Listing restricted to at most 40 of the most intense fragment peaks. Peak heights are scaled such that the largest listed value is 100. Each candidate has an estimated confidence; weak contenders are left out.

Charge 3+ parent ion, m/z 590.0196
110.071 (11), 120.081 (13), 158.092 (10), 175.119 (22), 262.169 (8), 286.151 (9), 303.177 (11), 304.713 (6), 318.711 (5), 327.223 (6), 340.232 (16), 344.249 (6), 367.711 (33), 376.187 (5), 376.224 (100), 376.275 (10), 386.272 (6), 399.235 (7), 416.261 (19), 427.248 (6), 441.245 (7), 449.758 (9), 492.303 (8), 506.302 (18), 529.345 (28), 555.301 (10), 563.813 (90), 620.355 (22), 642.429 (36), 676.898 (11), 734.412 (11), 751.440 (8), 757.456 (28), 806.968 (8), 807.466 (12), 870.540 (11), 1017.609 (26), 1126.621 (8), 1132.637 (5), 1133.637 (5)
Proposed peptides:
* (tmt)-RHLDFLDILLGAR (firm)
Modifications: a TMT 6/10/11-plex tag on the N-terminus
Elemental formula: C78[13C]4H135N22[15N]O20
Error: +0.6 ppm
Backbone bonds with an ion: 11 of 12
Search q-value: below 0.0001
From protein: Cytochrome P450 4B1 (Cyp4b1, Q64462)
Residues: 281-293
Taxon: Mus musculus
Measured neutral mass: 1767.037 Da
Stretches of unproven order: G11-A12
Annotation:
110.071 11 Imm-H
120.081 13 Imm-F
158.092 10 y1-NH3
175.119 22 y1
262.169 8 b2²⁺
286.151 9 y3-NH3
303.177 11 y3
304.713 6 ?
318.711 5 b3²⁺
327.223 6 ?
340.232 16 ?
344.249 6 ?
367.711 33 b4-NH3²⁺
376.187 5 LDF internal
376.224 100 b4²⁺
376.275 10 ?
386.272 6 b1
399.235 7 y4-NH3
416.261 19 y4
427.248 6 ?
441.245 7 b5-NH3²⁺
449.758 9 b5²⁺
492.303 8 ?
506.302 18 b6²⁺
529.345 28 y5
555.301 10 b7-NH3²⁺
563.813 90 b7²⁺
620.355 22 b8²⁺
642.429 36 y6
676.898 11 b9²⁺
734.412 11 b4-NH3
751.440 8 b4
757.456 28 y7
806.968 8 ?
807.466 12 ?
870.540 11 y8
1017.609 26 y9
1126.621 8 b7
1132.637 5 y10
1133.637 5 y10+i

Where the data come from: The sample comes from Mus musculus. Sample details: strain: C57BL/6N; sex: male and female mixed in TMT set. Cleavage enzyme: trypsin. Setup: Orbitrap Exploris 240, HCD.